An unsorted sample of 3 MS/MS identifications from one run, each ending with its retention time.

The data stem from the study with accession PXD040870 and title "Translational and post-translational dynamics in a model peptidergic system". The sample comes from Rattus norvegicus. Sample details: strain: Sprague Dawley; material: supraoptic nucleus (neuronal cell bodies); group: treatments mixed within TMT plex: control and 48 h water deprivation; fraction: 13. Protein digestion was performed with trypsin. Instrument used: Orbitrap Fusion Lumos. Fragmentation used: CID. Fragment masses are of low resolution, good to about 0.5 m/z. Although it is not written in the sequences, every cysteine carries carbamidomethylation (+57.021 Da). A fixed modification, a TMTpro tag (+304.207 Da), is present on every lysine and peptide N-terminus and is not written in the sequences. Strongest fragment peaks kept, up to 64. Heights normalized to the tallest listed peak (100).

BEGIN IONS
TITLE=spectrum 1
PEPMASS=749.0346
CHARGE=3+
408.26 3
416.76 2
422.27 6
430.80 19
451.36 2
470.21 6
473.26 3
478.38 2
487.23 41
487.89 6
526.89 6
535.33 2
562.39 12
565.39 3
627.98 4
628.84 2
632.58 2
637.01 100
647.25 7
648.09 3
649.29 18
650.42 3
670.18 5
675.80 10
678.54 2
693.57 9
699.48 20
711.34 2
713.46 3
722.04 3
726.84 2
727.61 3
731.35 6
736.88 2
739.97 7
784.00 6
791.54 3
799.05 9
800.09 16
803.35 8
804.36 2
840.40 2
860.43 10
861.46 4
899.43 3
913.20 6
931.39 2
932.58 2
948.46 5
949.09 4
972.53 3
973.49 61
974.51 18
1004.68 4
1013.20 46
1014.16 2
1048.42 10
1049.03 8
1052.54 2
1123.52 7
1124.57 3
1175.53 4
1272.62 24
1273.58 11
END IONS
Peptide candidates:
#1 DDNPNLPPFQRPEAEAM (prob. 0.99)
Identified fragments:
430.80 b5++
487.23 b6++
535.33 b2
637.01 y11++
647.25 y6
648.09 y6 isotope
649.29 b3
650.42 b3 isotope
693.57 y12++
722.04 b10++
799.05 y14++
800.09 b11++
803.35 y7
804.36 y7 isotope
860.43 b5
861.46 b5 isotope
931.39 y8
948.46 b14++
973.49 b6
974.51 b6 isotope
1013.20 b15++
1048.42 b16++
1052.54 b7-H2O
1175.53 y10
1272.62 y11
1273.58 y11 isotope
Elution time: 92.1 minutes

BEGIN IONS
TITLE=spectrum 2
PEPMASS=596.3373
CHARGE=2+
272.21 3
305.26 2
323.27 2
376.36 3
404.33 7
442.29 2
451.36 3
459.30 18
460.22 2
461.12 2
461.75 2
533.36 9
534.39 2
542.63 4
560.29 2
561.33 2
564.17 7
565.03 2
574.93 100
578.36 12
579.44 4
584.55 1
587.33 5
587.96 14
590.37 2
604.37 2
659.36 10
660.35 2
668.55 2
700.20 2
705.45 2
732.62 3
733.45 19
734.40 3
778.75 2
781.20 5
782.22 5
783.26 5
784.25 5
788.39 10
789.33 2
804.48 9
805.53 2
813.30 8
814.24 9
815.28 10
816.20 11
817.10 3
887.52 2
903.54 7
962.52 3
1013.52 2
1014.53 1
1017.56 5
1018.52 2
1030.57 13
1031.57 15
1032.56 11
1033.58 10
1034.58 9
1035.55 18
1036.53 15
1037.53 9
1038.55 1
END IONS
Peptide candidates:
#1 VEAEAVNR (prob. 0.99)
Identified fragments:
272.21 y2-NH3
376.36 a1
404.33 b1
459.30 y4
460.22 y4 isotope
533.36 b2
534.39 b2 isotope
604.37 b3
659.36 y6
660.35 y6 isotope
733.45 b4
734.40 b4 isotope
788.39 y7
789.33 y7 isotope
804.48 b5
805.53 b5 isotope
903.54 b6
1017.56 b7
1018.52 b7 isotope
Elution time: 39.2 minutes

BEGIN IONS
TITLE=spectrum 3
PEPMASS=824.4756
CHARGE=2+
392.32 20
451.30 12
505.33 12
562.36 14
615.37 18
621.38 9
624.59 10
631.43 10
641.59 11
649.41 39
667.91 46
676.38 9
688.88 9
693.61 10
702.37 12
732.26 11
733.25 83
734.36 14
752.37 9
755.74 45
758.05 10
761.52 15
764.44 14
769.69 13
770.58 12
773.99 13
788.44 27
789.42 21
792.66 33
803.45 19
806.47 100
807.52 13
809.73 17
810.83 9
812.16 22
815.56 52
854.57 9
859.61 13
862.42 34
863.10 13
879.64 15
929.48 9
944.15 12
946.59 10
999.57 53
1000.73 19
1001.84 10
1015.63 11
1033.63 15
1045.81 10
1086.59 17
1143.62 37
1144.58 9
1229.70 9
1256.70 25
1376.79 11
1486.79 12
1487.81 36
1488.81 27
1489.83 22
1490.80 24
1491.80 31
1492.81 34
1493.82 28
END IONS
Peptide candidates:
#1 SLGSPLSSPVFPR (prob. 0.99)
Identified fragments:
392.32 b1
505.33 b2
562.36 b3
615.37 y5
621.38 a4
631.43 b4-H2O
649.41 b4
702.37 y6
789.42 y7
815.56 precursor-H2O++
859.61 b6
946.59 b7
999.57 y9
1000.73 y9 isotope
1015.63 b8-H2O
1033.63 b8
1086.59 y10
1143.62 y11
1144.58 y11 isotope
1229.70 b10
1256.70 y12
1376.79 b11
Elution time: 96.4 minutes